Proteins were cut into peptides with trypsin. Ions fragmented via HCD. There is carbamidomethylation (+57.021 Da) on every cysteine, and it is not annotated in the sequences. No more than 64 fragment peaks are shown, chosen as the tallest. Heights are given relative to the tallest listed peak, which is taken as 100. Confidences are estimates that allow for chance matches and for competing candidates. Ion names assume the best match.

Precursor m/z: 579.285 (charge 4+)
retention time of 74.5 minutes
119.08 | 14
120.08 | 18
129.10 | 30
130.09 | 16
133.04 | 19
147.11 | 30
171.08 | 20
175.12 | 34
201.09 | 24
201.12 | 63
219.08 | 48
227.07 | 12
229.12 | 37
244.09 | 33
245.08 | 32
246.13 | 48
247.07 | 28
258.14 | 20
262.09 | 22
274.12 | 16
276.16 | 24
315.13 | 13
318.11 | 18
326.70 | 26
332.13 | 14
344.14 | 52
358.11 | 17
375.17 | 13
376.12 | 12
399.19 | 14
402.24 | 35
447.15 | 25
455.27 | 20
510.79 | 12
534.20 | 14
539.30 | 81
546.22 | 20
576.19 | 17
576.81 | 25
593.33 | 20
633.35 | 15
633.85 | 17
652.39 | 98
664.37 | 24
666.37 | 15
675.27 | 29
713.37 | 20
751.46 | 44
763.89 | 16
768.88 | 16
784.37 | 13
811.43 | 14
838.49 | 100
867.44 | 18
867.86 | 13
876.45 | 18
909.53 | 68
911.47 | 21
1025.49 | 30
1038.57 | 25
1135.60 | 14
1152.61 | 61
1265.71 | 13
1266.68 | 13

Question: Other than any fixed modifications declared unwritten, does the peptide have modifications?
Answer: No reportable modification.

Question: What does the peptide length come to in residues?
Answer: Length: 20 residues.

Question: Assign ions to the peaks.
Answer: y1 +R at 175.12, y3 +NL at 402.24, y4 +H at 539.30, y5 +L at 652.39, y5^2+ at 326.70, y6 +V at 751.46, y7 +S at 838.49, y8 +A at 909.53, y8^2+ at 455.27, y9 +E at 1038.57, y10 +N at 1152.61, y10^2+ at 576.81, y11 +L at 1265.71, y11^2+ at 633.35, y12^2+ +C at 713.37, y13^2+ +T at 763.89, b2 +VE at 229.12, b3 +D at 344.14, b5 +MA at 546.22, b6 +E at 675.27, y9-H2O^2+ at 510.79, y14-H2O^2+ at 811.43, y15-NH3^2+ at 876.45, y16-H2O^2+ at 911.47, a2 at 201.12, AE internal at 201.09, DM-CO internal at 219.08, ED-H2O internal at 227.07, NE internal at 244.09, ED internal at 245.08, CL-CO internal at 246.13, DM internal at 247.07, ASV internal at 258.14, TC internal at 262.09, CL internal at 274.12, NEA internal at 315.13, DMA internal at 318.11, MAE internal at 332.13, EDM-H2O internal at 358.11, LTC internal at 375.17, EDM internal at 376.12, EDMA internal at 447.15, immonium C(cam) at 133.04, y11^2+ iso1 at 633.85

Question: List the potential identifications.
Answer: VEDMAELTCLNEASVLHNLR
Match probability: 0.99
Runners-up: none

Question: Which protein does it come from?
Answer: Myosin-11 (MYH11, P35749), residues 87 to 106.

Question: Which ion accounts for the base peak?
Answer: m/z 838.49 is due to y7, that is, the last 7 residues (SVLHNLR), charge 1+.

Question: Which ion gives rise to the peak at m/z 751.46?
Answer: At m/z 751.46 the ion is y6, which denotes the last 6 residues (VLHNLR), charge 1+.

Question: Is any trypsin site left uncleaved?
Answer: No, none.